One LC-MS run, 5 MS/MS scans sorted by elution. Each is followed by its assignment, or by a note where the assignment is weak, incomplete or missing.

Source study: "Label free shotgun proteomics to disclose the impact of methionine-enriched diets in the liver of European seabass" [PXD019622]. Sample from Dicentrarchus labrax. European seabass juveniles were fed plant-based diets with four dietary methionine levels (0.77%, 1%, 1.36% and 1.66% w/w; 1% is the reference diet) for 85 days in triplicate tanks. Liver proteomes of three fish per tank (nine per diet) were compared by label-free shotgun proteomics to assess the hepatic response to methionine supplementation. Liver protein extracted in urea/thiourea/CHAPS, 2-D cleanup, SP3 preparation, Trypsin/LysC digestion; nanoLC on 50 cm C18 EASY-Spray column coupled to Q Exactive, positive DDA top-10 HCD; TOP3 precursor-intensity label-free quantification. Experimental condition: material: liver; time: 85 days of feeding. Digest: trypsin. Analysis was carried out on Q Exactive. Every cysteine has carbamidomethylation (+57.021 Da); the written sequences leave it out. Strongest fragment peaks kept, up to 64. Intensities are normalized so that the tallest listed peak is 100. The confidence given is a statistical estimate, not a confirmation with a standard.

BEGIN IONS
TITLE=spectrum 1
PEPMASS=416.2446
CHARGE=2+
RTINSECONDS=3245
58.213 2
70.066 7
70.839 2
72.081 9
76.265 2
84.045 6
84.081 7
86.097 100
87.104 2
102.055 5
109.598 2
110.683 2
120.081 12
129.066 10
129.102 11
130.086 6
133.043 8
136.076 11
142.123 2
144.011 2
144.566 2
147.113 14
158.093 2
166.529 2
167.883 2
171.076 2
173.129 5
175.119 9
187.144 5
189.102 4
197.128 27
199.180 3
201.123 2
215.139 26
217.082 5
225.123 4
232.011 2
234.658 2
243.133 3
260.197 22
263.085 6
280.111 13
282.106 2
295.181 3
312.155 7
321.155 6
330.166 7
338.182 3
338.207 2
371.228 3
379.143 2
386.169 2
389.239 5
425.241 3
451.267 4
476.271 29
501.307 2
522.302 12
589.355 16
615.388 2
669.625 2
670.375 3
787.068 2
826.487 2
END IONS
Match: EILSELK, 85%
Modifications: none
Matched intensity: 60%
Stretches of unproven order: E1-I2
Assignments: y1 147.113, y2 260.197, y3 389.239, y4 476.271, y5 589.355, y5++ 295.181, b2 243.133, y1-H2O 129.102, y1-NH3 130.086, y3-H2O 371.228, b2-H2O 225.123, b3-H2O 338.207, b4-H2O 425.241, a1 102.055, a2 215.139, int LS-CO 173.129, int LS 201.123, int SE 217.082, int LSE-H2O 312.155, int LSE 330.166, E-H2O immonium 84.045, K-NH3 immonium 84.081, L/I immonium 86.097

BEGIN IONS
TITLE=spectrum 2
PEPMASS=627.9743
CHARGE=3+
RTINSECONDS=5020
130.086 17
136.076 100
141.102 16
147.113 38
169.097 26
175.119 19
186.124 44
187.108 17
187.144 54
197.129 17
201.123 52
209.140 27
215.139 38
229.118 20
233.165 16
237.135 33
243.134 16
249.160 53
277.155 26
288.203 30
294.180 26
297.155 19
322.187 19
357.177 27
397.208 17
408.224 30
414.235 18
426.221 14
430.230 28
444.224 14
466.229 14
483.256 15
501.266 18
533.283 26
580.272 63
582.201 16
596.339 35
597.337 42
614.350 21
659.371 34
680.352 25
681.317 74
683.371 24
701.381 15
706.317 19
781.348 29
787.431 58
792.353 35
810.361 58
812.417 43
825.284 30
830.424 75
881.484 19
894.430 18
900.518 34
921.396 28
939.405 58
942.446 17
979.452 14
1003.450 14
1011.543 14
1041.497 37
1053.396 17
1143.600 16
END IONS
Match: unassigned

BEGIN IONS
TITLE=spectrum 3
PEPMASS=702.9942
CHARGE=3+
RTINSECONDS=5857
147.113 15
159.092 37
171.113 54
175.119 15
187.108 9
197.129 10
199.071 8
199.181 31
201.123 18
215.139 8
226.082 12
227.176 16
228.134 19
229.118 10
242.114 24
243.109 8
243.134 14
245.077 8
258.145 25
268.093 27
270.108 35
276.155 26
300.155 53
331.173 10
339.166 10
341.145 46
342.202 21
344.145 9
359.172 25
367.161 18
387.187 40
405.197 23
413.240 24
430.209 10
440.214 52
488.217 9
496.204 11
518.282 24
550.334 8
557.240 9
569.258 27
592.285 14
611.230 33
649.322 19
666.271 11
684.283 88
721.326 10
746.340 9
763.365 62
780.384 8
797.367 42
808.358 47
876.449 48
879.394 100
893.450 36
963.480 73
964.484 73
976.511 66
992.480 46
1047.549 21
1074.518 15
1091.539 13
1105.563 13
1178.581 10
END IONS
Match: unidentified

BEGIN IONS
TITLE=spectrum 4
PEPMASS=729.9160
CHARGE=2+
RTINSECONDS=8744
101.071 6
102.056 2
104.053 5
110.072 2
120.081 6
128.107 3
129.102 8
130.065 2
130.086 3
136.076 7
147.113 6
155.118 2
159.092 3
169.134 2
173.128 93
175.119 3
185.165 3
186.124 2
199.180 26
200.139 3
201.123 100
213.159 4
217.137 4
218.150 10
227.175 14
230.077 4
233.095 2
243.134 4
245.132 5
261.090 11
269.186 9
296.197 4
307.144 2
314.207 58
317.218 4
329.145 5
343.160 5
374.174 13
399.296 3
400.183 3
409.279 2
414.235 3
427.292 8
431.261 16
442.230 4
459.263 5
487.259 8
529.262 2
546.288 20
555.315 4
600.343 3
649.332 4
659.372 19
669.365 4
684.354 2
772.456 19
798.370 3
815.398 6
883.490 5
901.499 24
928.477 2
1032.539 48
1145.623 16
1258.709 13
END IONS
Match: not identified

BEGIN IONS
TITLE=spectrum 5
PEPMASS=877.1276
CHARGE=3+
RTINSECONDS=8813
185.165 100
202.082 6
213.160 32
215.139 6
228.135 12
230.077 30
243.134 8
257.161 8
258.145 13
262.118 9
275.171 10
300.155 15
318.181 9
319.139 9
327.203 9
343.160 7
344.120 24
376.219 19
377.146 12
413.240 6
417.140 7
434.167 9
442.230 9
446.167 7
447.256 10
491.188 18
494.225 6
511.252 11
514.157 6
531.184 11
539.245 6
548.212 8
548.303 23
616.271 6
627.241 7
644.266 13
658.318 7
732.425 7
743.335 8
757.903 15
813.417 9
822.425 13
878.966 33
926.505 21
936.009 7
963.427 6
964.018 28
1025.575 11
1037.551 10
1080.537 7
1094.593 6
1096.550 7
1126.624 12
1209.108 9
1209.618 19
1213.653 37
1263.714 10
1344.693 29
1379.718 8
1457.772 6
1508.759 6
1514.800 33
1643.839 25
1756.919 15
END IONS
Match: no confident match